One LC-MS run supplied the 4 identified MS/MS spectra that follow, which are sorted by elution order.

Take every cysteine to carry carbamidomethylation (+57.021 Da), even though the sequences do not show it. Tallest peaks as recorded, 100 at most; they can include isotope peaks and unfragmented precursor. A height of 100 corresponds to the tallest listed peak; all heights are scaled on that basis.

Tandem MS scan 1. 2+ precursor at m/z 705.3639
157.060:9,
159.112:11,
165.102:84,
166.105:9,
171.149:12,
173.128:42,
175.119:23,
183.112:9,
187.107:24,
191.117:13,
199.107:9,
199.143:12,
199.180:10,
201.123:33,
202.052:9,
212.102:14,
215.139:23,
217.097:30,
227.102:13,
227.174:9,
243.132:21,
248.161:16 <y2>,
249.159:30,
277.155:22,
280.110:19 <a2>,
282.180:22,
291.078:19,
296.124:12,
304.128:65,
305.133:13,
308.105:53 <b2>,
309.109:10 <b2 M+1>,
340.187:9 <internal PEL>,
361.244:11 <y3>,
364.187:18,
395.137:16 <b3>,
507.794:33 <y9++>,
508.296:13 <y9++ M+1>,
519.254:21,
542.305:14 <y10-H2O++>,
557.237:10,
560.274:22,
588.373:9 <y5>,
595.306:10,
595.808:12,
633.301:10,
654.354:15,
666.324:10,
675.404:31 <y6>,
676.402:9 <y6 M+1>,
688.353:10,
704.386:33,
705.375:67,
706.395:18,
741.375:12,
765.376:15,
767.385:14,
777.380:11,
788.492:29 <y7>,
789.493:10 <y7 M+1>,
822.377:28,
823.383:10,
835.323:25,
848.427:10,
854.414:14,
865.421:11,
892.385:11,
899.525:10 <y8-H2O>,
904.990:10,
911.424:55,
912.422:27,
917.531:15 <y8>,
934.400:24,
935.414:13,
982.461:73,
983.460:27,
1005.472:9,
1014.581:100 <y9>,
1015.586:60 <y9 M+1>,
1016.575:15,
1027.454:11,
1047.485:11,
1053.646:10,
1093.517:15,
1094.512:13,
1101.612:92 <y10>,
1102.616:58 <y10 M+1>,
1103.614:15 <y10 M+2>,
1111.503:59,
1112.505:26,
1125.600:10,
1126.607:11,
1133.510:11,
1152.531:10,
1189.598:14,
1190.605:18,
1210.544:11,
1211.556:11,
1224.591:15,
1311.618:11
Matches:
#1 FCSPELSNIITK as its M+1 isotope [0.99]

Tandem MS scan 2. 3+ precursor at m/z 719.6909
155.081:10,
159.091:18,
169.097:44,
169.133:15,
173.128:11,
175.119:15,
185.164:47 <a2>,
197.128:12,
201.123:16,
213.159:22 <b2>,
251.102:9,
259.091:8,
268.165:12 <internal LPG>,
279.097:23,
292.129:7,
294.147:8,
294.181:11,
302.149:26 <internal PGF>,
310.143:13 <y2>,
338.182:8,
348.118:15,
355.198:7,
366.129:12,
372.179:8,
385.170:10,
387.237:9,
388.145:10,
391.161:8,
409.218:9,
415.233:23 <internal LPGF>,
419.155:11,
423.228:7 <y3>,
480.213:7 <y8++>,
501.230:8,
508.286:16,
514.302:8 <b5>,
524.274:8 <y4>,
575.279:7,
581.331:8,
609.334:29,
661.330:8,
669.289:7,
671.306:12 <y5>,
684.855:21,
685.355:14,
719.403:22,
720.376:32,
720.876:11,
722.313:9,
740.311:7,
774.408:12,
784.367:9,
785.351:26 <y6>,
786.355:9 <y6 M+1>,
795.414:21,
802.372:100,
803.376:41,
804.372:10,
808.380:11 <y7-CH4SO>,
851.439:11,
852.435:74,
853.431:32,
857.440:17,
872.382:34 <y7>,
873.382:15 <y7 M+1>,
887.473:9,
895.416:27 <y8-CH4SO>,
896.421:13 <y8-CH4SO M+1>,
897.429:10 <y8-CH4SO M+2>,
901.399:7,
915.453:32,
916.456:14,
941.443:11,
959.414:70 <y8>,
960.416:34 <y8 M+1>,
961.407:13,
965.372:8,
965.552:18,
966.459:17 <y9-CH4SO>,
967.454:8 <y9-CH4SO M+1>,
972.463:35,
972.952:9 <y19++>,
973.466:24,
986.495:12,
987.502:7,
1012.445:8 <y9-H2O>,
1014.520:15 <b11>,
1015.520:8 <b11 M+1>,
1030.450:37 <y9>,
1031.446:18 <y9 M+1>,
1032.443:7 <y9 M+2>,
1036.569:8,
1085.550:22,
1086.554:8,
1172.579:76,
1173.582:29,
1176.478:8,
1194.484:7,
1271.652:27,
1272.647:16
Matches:
#1 VLPGFLGGSADLASSNM[Oxidation]TLM[Dioxidation]K [0.90]

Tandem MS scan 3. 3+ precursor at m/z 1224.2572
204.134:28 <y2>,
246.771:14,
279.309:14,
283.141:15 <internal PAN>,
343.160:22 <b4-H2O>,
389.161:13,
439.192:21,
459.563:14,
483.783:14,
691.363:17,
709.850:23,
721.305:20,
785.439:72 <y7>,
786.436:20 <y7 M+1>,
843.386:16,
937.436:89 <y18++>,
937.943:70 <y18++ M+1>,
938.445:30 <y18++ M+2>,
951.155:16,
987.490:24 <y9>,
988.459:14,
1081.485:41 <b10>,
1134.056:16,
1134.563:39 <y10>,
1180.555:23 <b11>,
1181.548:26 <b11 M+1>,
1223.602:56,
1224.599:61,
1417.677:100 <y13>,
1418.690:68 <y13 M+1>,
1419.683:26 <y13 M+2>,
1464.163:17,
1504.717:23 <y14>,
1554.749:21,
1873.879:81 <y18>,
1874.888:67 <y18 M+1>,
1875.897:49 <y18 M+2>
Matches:
#1 SSSVFDDPFVVLESTSVPANSSPGEFSDPLEEIGK as its M+1 isotope [0.90]

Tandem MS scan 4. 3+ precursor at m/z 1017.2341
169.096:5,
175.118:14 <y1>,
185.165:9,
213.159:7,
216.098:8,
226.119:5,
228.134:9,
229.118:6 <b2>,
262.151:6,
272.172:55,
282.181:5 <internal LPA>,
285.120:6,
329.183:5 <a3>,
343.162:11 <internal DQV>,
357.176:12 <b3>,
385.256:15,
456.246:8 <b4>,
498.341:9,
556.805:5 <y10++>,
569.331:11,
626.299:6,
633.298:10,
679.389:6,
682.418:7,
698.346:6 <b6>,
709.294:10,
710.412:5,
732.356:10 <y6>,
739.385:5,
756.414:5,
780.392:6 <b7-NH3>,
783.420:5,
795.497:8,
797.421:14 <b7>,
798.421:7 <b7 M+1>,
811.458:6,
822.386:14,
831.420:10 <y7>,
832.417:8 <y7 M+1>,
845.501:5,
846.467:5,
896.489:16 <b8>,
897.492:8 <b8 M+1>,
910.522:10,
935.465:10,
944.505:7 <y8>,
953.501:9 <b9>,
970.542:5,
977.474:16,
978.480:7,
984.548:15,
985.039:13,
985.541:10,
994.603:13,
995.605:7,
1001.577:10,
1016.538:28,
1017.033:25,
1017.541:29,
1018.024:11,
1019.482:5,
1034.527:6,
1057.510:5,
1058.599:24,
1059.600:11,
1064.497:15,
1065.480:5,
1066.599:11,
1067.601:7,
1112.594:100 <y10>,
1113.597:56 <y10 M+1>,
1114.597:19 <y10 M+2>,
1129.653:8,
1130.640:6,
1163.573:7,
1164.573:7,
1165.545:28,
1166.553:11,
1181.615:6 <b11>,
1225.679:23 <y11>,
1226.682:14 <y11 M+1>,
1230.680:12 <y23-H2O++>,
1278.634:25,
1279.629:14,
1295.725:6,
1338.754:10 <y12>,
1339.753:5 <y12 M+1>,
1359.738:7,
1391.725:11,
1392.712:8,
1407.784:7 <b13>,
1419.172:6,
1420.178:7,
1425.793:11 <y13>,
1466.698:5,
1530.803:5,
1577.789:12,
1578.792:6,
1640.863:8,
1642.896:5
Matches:
#1 LDQVNQVVGIDLLSQSLLPAIVELAEDR as its M+2 isotope [0.90]

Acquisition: Taxonomy: Nicotiana benthamiana. Conditions of this sample: material: leaf; treatment: biotin labelling; time: 2 h; extract: streptavidin enrichment of biotinylated proteins. Enzyme used for proteolysis: trypsin. Note that the data were acquired on Q Exactive with HCD fragmentation.